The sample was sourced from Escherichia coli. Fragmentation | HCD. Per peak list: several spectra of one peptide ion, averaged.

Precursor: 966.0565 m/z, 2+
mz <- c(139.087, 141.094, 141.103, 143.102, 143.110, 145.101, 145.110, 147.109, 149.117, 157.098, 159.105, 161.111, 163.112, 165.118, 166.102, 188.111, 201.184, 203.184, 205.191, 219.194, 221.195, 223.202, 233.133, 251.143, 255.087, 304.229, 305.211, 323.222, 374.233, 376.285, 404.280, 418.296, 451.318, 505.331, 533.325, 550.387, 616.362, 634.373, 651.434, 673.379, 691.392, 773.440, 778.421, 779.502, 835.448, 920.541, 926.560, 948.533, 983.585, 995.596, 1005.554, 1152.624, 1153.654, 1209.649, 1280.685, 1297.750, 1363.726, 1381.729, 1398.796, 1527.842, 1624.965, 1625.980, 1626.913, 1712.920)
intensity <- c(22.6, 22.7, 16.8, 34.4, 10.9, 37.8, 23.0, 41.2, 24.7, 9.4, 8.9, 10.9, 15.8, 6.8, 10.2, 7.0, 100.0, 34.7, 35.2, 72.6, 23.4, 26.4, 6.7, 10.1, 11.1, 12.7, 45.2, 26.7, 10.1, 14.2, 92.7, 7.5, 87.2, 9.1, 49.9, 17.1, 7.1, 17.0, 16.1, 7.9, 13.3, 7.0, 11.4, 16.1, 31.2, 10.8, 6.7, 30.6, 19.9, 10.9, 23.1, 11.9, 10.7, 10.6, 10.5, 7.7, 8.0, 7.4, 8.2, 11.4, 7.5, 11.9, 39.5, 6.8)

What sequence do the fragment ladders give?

With m/z 966.0565 and charge 2+, the precursor has a neutral mass of 1930.098 Da.

y ladder, read from the C-terminal end, beginning with water plus a proton (19.018):
y1 451.318: +432.300 = K(+304.21)
y2 550.387: +99.069 = V
y3 651.434: +101.047 = T
y 779.502: +128.068 = a gap consistent with Q, or A + G
y 926.560: +147.058 = F
y 983.585: +57.025 = G
y 1297.750: +314.165 = a gap (residues unknown)
y 1398.796: +101.046 = T
y 1527.842: +129.046 = E
From the last y ion up to MH+: 403.26 = V with the terminal +304.21

The b series is read from the N-terminus and starts from a proton (1.007):
b1 404.280: +403.273 = V with the terminal +304.21
b2 533.325: +129.045 = E
b3 634.373: +101.048 = T
b4 691.392: +57.019 = G
b5 778.421: +87.029 = S
b6 835.448: +57.027 = G
b7 948.533: +113.085 = L/I
b8 1005.554: +57.021 = G
b9 1152.624: +147.070 = F
b10 1209.649: +57.025 = G
b11 1280.685: +71.036 = A
b12 1381.729: +101.044 = T
From: last b ion; to: whole peptide (MH+ - H2O); difference: 531.37 = a gap consistent with K(+304.21) + V

The matched peptide reads [iTRAQ8plex]-VETGSGIGFGATVK[iTRAQ8plex] and has a calculated mass of 1930.099 Da. Note that the steps do not separate L from I.

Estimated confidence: almost certain
Fragment assignments:
451.318: y1
550.387: y2
651.434: y3
779.502: y5
926.560: y6
983.585: y7
1297.750: y11
1398.796: y12
1527.842: y13
404.280: b1
533.325: b2
634.373: b3
691.392: b4
778.421: b5
835.448: b6
948.533: b7
1005.554: b8
1152.624: b9
1209.649: b10
1280.685: b11
1381.729: b12
616.362: b3-H2O
673.379: b4-H2O
1363.726: b12-H2O
376.285: a1
505.331: a2
920.541: a7
305.211: cleaved tag